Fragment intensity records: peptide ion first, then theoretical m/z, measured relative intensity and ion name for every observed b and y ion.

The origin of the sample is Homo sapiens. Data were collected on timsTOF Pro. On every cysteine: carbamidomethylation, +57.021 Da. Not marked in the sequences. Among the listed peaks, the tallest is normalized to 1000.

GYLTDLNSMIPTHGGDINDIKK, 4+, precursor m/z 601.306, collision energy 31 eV
  334.176	603 "b3"
  388.292	177 "y3"
  435.224	427 "b4"
  548.791	537 "y10^2+"
  550.251	904 "b5"
  599.315	500 "y11^2+"
  647.841	485 "y12^2+"
  704.383	1000 "y13^2+"
  730.446	412 "y6"
  813.419	221 "y15^2+"
  864.410	257 "b8"
  902.494	397 "y8"
  926.983	581 "y17^2+"
  959.516	250 "y9"
  984.496	412 "y18^2+"
  995.450	463 "b9"
  1294.675	566 "y12"

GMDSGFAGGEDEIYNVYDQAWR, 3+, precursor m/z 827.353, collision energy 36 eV
  304.096	435 "b3"
  361.198	410 "y2"
  432.235	758 "y3"
  448.150	174 "b5"
  469.230	472 "y7^2+"
  560.294	460 "y4"
  595.218	366 "b6"
  607.783	689 "y9^2+"
  664.325	590 "y10^2+"
  666.255	292 "b7"
  675.321	435 "y5"
  723.277	286 "b8"
  838.384	683 "y6"
  907.903	304 "y15^2+"
  937.453	366 "y7"
  943.421	1000 "y16^2+"
  1024.368	335 "b11"
  1051.496	478 "y8"
  1153.410	62 "b12"
  1214.559	56 "y9"
  1266.494	273 "b13"
  1429.558	211 "b14"

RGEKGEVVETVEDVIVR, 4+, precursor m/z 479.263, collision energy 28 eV
  343.172	508 "b3"
  378.704	452 "b7^2+"
  387.271	220 "y3"
  471.267	400 "b4"
  486.340	1000 "y4"
  492.759	504 "b9^2+"
  543.283	460 "b10^2+"
  601.367	776 "y5"
  657.331	368 "b6"
  657.338	264 "b12^2+"
  722.388	76 "y13^2+"
  730.409	628 "y6"
  756.400	332 "b7"
  829.478	276 "y7"
  984.511	116 "b9"
  1085.559	36 "b10"

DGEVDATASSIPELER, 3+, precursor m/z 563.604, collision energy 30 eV
  302.098	541 "b3"
  322.174	360 "y5^2+"
  417.246	267 "y3"
  516.194	72 "b5"
  546.288	571 "y4"
  587.231	471 "b6"
  643.341	1000 "y5"
  688.278	105 "b7"
  756.425	306 "y6"
  759.316	414 "b8"
  843.457	324 "y7"
  930.489	39 "y8"
  1001.526	159 "y9"
  1102.574	123 "y10"

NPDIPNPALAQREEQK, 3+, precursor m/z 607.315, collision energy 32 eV
  212.103	464 "b2"
  275.171	281 "y2"
  327.130	575 "b3"
  440.214	549 "b4"
  444.730	824 "y7^2+"
  501.272	693 "y8^2+"
  585.317	542 "y10^2+"
  651.310	444 "b6"
  689.358	261 "y5"
  690.865	1000 "y12^2+"
  747.407	438 "y13^2+"
  804.921	529 "y14^2+"
  817.416	490 "y6"
  888.453	915 "y7"
  1001.537	627 "y8"
  1003.521	59 "b10"
  1169.627	464 "y10"
  1380.723	281 "y12"

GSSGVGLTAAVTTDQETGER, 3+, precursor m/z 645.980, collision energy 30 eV
  289.114	613 "b4"
  304.162	335 "y2"
  360.170	503 "y6^2+"
  361.183	574 "y3"
  417.683	652 "y7^2+"
  445.204	594 "b6"
  462.231	594 "y4"
  468.207	465 "y8^2+"
  518.731	677 "y9^2+"
  558.288	155 "b7"
  568.265	297 "y10^2+"
  591.273	652 "y5"
  659.336	342 "b8"
  689.826	413 "y13^2+"
  719.332	632 "y6"
  730.373	503 "b9"
  801.410	310 "b10"
  834.359	490 "y7"
  852.924	478 "y17^2+"
  900.479	277 "b11"
  935.406	355 "y8"
  939.956	65 "y19^2+"
  1001.526	213 "b12"
  1036.454	1000 "y9"
  1135.523	374 "y10"
  1206.560	568 "y11"
  1378.645	316 "y13"

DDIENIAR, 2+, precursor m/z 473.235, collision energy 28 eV
  231.061	354 "b2"
  246.156	190 "y2"
  344.145	130 "b3"
  359.240	299 "y3"
  473.188	166 "b4"
  473.283	405 "y4"
  602.326	1000 "y5"
  700.315	193 "b6"
  715.410	323 "y6"
  830.437	193 "y7"

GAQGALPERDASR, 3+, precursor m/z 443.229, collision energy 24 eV
  415.709	532 "y7^2+"
  448.215	345 "y4"
  472.251	727 "y8^2+"
  507.770	583 "y9^2+"
  536.281	1000 "y10^2+"
  600.310	719 "y11^2+"

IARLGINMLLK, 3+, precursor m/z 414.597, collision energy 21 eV
  341.230	771 "b3"
  394.739	312 "y7^2+"
  451.281	938 "y8^2+"
  564.850	1000 "y10^2+"
  788.470	698 "y7"
  901.554	802 "y8"